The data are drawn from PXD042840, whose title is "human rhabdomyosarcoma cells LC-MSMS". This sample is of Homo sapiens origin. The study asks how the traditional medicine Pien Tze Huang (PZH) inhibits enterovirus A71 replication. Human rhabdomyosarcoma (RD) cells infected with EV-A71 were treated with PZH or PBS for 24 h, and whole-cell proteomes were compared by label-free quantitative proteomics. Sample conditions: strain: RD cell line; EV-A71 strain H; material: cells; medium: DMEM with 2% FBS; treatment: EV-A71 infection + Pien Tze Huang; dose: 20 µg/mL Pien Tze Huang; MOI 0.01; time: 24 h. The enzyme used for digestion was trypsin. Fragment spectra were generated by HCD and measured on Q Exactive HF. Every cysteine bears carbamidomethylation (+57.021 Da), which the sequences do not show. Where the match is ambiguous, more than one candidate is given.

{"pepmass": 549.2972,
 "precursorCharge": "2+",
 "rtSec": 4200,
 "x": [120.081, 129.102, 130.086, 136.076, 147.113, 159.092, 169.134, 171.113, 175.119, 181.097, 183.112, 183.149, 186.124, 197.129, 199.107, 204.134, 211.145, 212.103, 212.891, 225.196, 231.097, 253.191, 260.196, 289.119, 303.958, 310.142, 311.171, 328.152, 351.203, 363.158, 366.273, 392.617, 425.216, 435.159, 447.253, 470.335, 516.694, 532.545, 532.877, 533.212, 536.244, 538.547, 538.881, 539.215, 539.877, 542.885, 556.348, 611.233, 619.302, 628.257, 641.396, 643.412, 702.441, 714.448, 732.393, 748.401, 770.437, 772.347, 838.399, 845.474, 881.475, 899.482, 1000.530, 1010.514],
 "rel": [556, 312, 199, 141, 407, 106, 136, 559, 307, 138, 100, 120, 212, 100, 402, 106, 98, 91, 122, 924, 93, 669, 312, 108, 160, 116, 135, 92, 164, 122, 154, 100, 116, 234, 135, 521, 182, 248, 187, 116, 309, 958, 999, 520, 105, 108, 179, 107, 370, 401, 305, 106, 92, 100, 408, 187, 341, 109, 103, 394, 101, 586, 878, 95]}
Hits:
  PTEEGNPLLK (very high)
PTMs: none
Mass error: +3.1 ppm
Share of listed intensity explained: 35%
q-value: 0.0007
Species: Homo sapiens
Peptide ends: one end was not made by the enzyme
Peaks accounted for:
m/z 129.102: y1-H2O+
m/z 130.086: y1-NH3+
m/z 147.113: y1+
m/z 171.113: a2+
m/z 181.097: b2-H2O+
m/z 199.107: b2+
m/z 260.196: y2+
m/z 310.142: b3-H2O+
m/z 328.152: b3+
m/z 470.335: y4+
m/z 611.233: b6-NH3+
m/z 628.257: b6+
m/z 641.396: y6+
m/z 770.437: y7+
m/z 838.399: b8+
m/z 881.475: y8-H2O+
m/z 899.482: y8+
m/z 1000.530: y9+